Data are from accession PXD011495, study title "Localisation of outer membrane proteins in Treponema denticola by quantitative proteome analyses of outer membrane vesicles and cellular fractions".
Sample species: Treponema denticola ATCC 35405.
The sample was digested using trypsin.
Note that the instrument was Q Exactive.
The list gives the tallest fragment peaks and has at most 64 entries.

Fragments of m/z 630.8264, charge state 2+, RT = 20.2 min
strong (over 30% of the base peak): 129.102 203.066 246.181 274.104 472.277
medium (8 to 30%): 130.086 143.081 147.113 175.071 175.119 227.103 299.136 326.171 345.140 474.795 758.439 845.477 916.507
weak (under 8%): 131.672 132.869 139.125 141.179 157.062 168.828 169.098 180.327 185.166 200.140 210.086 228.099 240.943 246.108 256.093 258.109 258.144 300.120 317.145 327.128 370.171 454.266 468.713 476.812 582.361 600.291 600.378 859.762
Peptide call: SDAAASSAKPEVK
Certainty: 99%
Lower-ranked matches: none
Mods: none; Error: +2.0 ppm; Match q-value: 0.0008; Source protein: Methionine--tRNA ligase (metG, Q73NT9); Location: 603-615; Protein's organism: Treponema denticola; Neutral mass: 1259.638 Da; Residues whose order the peaks leave open: S1-D2, S7-A8, P10-E11
Ions assigned: b3 at 274.10 | y1-H2O at 129.10 | y4 at 472.28 | b2 at 203.07 | y2 at 246.18 | y8 at 845.48 | b4 at 345.14 | PE internal at 227.10 | y1 at 147.11 | PEV internal at 326.17 | y9 at 916.51 | y1-NH3 at 130.09 | a2 at 175.07 | y7 at 758.44 | AA internal at 143.08 | b4-H2O at 327.13 | b3-H2O at 256.09 | a3 at 246.11 | y4-H2O at 454.27 | y5 at 600.38 | DAA internal at 258.11 | a4 at 317.15 | AK internal at 200.14 | y5-H2O at 582.36